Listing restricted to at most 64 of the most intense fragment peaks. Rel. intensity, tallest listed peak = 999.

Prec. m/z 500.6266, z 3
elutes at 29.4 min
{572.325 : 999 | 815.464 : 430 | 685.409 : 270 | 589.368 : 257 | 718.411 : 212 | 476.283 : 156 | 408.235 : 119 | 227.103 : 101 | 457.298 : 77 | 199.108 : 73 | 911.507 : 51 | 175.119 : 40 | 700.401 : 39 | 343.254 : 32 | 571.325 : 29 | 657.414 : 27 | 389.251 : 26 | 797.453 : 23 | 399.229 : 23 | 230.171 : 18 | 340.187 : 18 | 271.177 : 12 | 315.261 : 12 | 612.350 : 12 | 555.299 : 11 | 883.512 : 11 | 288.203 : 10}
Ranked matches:
- (+229.16)-INDLPELSTLR: 0.99
Modifications: a TMT 6/10/11-plex tag on the N-terminus
Monoisotopic mass: 1498.8558 Da
Precursor error: +1.4 ppm
Share of listed intensity explained: 99%
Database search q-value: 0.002
Organism: Chlamydomonas reinhardtii
Annotated peaks: 175.119 y1 | 199.108 internal-PE-CO | 227.103 internal-PE | 230.171 cleaved tag | 271.177 y2-NH3 | 288.203 y2 | 315.261 a1 | 340.187 internal-LPE | 343.254 b1 | 389.251 y3 | 399.229 y7-H2O++ | 408.235 y7++ | 457.298 b2 | 476.283 y4 | 555.299 b3-NH3 | 572.325 b3 | 589.368 y5 | 657.414 a4 | 685.409 b4 | 700.401 y6-H2O | 718.411 y6 | 797.453 y7-H2O | 815.464 y7 | 883.512 a6 | 911.507 b6

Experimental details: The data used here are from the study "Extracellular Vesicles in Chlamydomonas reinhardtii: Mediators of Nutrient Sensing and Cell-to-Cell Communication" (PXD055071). Species of origin: Chlamydomonas reinhardtii. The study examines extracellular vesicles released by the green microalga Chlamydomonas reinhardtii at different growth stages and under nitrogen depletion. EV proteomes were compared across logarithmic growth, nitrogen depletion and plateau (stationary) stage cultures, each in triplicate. The sample: material: extracellular vesicles from culture medium. The digesting enzyme was trypsin. Data were collected with HCD fragmentation on Orbitrap Fusion.